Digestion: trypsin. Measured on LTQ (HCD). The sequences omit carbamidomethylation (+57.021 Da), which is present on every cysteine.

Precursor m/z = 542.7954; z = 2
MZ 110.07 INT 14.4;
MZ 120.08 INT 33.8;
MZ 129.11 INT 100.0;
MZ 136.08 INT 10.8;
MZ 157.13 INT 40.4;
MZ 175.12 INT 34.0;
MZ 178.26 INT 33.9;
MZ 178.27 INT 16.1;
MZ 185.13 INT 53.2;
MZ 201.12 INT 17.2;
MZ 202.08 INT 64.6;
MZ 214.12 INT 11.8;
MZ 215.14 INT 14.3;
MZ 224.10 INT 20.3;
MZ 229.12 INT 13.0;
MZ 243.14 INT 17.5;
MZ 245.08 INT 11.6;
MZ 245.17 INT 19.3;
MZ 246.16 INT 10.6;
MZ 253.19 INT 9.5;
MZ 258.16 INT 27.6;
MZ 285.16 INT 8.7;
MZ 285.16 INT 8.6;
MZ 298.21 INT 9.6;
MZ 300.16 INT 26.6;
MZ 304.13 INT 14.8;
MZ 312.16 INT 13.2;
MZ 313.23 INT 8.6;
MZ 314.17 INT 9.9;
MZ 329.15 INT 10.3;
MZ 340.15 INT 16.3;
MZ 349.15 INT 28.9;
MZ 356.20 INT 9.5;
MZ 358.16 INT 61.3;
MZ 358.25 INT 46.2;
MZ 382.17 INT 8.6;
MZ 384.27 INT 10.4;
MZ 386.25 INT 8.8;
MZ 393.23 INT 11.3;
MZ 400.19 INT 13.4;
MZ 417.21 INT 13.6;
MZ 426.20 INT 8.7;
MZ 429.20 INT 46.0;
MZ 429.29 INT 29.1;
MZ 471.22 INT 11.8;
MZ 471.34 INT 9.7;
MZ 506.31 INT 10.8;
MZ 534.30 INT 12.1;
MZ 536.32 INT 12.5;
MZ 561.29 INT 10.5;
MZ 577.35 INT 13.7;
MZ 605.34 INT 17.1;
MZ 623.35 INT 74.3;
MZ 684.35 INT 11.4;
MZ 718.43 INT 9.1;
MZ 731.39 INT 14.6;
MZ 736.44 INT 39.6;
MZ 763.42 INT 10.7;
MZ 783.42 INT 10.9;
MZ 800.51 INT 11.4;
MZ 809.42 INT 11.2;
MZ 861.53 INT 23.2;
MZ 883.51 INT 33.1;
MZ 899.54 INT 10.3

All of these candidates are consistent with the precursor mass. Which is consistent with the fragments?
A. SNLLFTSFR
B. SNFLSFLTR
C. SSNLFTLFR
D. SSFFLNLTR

SNFLSFLTR, labeled B.

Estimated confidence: very strong
Peak annotations: 623.35 (y5+), 202.08 (b2+), 736.44 (y6+), 175.12 (y1+), 120.08 (imm(F)), 883.51 (y7+), 349.15 (b3+), 258.16 (y2-H2O+), 605.34 (y5-H2O+), 536.32 (y4+), 809.42 (b7+), 718.43 (y6-H2O+)